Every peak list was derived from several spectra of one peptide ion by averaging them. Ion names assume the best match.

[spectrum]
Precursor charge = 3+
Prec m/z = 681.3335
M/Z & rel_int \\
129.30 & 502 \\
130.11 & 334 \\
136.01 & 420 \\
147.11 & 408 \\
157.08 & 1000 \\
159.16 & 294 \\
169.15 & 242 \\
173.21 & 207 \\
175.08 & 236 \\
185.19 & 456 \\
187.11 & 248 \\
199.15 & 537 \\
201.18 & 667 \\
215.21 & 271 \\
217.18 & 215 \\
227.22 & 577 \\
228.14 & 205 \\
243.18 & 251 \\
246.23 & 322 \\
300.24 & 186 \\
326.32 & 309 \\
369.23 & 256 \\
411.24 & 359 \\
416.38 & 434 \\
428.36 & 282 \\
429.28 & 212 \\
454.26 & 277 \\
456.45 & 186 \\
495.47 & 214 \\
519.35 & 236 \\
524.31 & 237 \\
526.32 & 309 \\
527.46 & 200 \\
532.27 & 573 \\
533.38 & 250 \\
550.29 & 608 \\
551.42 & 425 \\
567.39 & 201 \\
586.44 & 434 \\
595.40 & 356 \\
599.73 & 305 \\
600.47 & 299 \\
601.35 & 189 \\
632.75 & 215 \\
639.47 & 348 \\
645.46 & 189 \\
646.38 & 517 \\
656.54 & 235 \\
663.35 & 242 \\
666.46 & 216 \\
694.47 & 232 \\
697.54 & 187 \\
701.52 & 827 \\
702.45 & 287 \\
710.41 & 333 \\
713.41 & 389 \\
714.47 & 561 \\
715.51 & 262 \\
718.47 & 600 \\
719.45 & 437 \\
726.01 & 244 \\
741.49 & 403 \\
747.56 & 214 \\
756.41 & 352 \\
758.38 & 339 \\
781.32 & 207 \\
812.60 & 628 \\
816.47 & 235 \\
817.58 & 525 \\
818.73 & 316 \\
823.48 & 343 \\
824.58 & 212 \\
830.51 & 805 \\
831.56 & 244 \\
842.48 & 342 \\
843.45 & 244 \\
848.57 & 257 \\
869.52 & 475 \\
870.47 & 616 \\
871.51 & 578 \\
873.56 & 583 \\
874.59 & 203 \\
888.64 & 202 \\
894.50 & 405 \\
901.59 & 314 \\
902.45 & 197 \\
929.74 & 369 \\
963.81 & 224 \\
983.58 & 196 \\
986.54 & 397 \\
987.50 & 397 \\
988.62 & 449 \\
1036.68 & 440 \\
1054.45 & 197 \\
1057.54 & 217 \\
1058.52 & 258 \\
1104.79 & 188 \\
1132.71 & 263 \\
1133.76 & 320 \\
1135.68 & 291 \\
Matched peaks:
- y1, 147.11
- y2, 246.23
- y4, 416.38
- y6, 586.44
- y7, 701.52
- y8, 830.51
- y9, 901.59
- y10, 988.62
- y18^2, 929.74
- b2, 185.19
- b3, 300.24
- b6, 595.40
- b7, 694.47
- b8, 823.48
- b9, 894.50
- b10, 1054.45
- b17^2, 842.48
- b4-H2O, 369.23
- a6, 567.39
- y7 isotope, 702.45
- b8 isotope, 824.58
- y8 isotope, 831.56
- y9 isotope, 902.45
Best hit: AIDSAHVEAC[Carbamidomethyl]SAEN[Deamidated]GIGLVK
Conf.: firm, 99%
Modifications: carbamidomethylation on C10 and deamidation on N14 | Calculated mass: 2040.9786 Da | Explained intensity: 24% | Bond coverage: 15 of 19 | Order not shown by the fragments: A1-I2, S4-H6, G15-I16

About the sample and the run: The sample was obtained from Zea mays. Fragmentation was carried out by HCD. Fragment masses are of low resolution, good to about 0.5 m/z.